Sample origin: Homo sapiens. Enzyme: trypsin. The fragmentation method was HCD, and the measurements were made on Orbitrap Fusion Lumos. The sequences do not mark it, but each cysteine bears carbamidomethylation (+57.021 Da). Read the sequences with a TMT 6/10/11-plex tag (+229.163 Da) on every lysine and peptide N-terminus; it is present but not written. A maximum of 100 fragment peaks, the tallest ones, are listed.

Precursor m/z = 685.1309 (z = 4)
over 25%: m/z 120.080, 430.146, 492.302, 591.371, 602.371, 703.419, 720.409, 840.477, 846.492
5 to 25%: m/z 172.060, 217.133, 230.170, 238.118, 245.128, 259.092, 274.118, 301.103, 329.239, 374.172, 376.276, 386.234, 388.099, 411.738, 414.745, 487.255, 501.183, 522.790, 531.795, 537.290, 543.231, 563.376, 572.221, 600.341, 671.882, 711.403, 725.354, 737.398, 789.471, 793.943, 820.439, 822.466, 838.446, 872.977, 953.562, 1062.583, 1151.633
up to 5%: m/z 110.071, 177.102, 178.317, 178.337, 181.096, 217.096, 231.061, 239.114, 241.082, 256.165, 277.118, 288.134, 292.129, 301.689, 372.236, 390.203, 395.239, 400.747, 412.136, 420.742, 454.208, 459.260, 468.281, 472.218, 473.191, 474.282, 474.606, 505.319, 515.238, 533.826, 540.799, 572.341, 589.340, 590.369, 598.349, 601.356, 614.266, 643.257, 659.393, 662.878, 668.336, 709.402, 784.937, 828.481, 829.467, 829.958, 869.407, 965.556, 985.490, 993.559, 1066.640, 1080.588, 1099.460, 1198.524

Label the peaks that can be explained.
imm. H 110.07; imm. F 120.08; internal-FP-CO 217.13; intact tag 230.17; internal-HT 239.11; internal-FP 245.13; internal-GFS-H2O 274.12; internal-FE 277.12; internal-GFS 292.13; y3++ 301.69; b1+ 329.24; internal-PFE 374.17; y1+ 376.28; internal-FEL 390.20; y5-H2O++ 411.74; y5++ 420.74; y6-H2O++ 468.28; internal-PFEL 487.26; b2+ 492.30; y2+ 505.32; y7++ 533.83; a3+ 563.38; y8-H2O++ 589.34; b3+ 591.37; y8++ 598.35; internal-PFELL 600.34; y3+ 602.37; y9-H2O++ 662.88; y9++ 671.88; y4+ 703.42; y10-H2O++ 711.40; y10++ 720.41; internal-PFELLH 737.40; y11-H2O++ 784.94; b5+ 789.47; y11++ 793.94; y5-H2O+ 822.47; b6-H2O+ 828.48; y12++ 829.47; y5+ 840.48; b6+ 846.49; y13++ 872.98; y6+ 953.56; b7+ 993.56; b8-H2O+ 1062.58; y7+ 1066.64; b8+ 1080.59; b9+ 1151.63

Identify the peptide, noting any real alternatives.
  VYVPTGFSAFPFELLHTPEK (confident)

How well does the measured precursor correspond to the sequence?
The theoretical m/z is 685.1306, which gives an error of +0.4 ppm.

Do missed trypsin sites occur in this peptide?
It has none.

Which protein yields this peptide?
Epoxide hydrolase 1 (EPHX1, P07099), residues 392 to 411.